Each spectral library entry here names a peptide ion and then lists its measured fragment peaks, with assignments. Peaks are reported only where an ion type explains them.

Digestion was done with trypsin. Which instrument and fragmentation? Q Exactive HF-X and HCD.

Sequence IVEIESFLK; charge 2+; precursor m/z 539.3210
964.547 : 23 (y8)
865.477 : 72 (y7)
847.466 : 12 (y7-H2O)
736.433 : 21 (y6)
623.348 : 14 (y5)
605.336 : 2 (y5-H2O)
494.304 : 14 (y4)
477.240 : 3 (int. IESF)
407.270 : 7 (y3)
372.182 : 2 (int. EIE)
364.155 : 3 (int. ESF)
354.171 : 2 (int. EIE-H2O)
346.144 : 3 (int. ESF-H2O)
342.207 : 9 (b3)
260.200 : 7 (y2)
243.137 : 5 (int. EI)
242.190 : 1 (y2-H2O)
235.111 : 2 (int. SF)
229.122 : 6 (int. VE)
225.127 : 2 (int. EI-H2O)
215.142 : 4 (int. EI-CO)
213.163 : 38 (b2)
201.126 : 6 (int. VE-CO)
185.167 : 100 (a2)
147.115 : 6 (y1)
130.088 : 3 (y1-NH3)
129.104 : 4 (y1-H2O)
120.083 : 2 (imm. F)
102.057 : 2 (imm. E)
Match confidence: 99%